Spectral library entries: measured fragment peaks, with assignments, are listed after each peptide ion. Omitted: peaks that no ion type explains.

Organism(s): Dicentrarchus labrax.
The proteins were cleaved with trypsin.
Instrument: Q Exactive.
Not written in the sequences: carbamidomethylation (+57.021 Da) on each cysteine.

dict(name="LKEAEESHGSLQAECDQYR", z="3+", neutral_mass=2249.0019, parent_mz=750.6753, x=[175.119,242.186,371.229,466.240,741.297,870.341,941.375,1004.917,1182.519,1269.550,1326.575], rel_int=[0.19,0.44,0.18,0.58,0.51,0.32,1.00,0.38,0.26,0.27,0.65], ion=["y(1)","b(2)","b(3)","y(3)","y(5)","y(6)","y(7)","y(17)++","y(9)","y(10)","y(11)"])
Assignment confidence: 0.99

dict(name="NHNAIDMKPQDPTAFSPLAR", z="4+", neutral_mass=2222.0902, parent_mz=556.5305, x=[157.097,158.092,175.119,183.149,185.092,207.113,211.144,226.119,228.650,229.129,235.082,235.108,246.156,252.109,296.125,314.134,341.145,349.124,359.240,366.152,420.162,437.190,439.266,456.293,469.241,533.247,543.324,550.272,632.789,633.293,648.272,665.299,690.393,722.837,723.334,743.417,761.429,796.338,924.433], rel_int=[0.07,0.06,0.25,0.11,0.06,0.08,0.06,0.12,0.27,0.05,0.30,0.06,0.11,0.46,0.05,0.06,0.34,0.06,0.22,0.11,0.06,0.23,0.09,1.00,0.05,0.05,0.61,0.14,0.07,0.09,0.09,0.16,0.42,0.04,0.08,0.04,0.24,0.11,0.04], ion=["SP-CO internal","y(1)-NH3","y(1)","PL-CO internal","SP internal","FS-CO internal","PL internal","PQ internal","y(4)++","y(2)-NH3","b(2)-NH3","FS internal","y(2)","b(2)","DPT-H2O internal","DPT internal","PQD internal","b(3)-NH3","y(3)","b(3)","b(4)-NH3","b(4)","y(4)-NH3","y(4)","KPQD internal","b(5)-NH3","y(5)","b(5)","b(11)++","b(11)++ isotope","b(6)-NH3","b(6)","y(6)","b(13)-H2O++","b(13)-NH3++","y(7)-H2O","y(7)","b(7)","b(8)"])
Assignment confidence: 0.99